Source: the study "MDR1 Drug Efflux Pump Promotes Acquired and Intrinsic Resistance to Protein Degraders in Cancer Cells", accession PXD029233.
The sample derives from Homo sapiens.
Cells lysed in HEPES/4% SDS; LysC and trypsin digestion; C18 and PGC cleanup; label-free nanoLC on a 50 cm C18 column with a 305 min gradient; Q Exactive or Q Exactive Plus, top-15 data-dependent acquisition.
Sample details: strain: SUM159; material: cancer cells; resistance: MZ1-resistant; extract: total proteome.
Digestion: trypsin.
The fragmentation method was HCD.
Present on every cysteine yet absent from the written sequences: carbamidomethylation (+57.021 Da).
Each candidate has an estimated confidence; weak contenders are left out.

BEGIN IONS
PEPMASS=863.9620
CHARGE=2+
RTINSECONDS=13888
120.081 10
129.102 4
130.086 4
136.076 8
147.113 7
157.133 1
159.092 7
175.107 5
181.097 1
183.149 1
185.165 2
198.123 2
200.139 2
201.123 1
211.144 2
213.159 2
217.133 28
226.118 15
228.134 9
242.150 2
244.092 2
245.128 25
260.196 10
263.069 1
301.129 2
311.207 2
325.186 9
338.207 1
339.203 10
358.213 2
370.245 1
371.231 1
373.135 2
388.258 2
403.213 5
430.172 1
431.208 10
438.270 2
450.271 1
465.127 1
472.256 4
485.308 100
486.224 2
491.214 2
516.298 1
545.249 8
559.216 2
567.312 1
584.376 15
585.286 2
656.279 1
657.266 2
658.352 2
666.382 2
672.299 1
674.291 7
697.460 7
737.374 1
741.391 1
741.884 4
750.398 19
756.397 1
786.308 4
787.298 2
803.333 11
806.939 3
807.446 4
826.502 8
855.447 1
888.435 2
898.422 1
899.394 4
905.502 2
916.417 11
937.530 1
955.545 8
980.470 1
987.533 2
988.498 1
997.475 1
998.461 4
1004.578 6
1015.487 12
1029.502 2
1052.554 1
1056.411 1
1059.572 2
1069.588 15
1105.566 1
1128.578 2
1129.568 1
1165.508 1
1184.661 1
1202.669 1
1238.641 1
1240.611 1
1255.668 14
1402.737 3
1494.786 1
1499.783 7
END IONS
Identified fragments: 120.081: immonium F | 129.102: y(1)-H2O+ | 130.086: y(1)-NH3+ | 147.113: y(1)+ | 159.092: immonium W | 183.149: int LP-CO | 185.165: int IV-CO | 198.123: int PQ-CO | 200.139: a(2)+ | 211.144: int LP | 213.159: int IV | 217.133: int PF-CO | 226.118: int PQ | 228.134: b(2)+ | 242.150: int QI | 244.092: int NE | 245.128: int PF | 260.196: y(2)+ | 301.129: int WN | 325.186: b(3)+ | 339.203: int PQI | 358.213: int LPF | 370.245: y(3)-H2O+ | 371.231: y(3)-NH3+ | 373.135: int NEE | 388.258: y(3)+ | 430.172: int WNE | 431.208: int PFW | 438.270: int IVPQ | 472.256: b(4)+ | 485.308: y(4)+ | 545.249: int PFWN | 559.216: int WNEE | 584.376: y(5)+ | 674.291: int PFWNE | 697.460: y(6)+ | 741.391: y(12)-H2O++ | 741.884: y(12)-NH3++ | 750.398: y(12)++ | 803.333: int PFWNEE | 806.939: y(13)++ | 807.446: y(13)++ M+1 | 826.502: y(7)+ | 855.447: precursor-NH3++ | 937.530: y(8)-H2O+ | 955.545: y(8)+ | 1052.554: y(9)-NH3+ | 1069.588: y(9)+ | 1238.641: y(10)-NH3+ | 1255.668: y(10)+ | 1402.737: y(11)+ | 1499.783: y(12)+
Ranking:
1. [Carbamyl]-ALPFWNEEIVPQIK | highly likely
Intensity explained: 79%
Bonds covered: 13 of 13
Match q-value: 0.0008
Order not fixed by the main ion series: none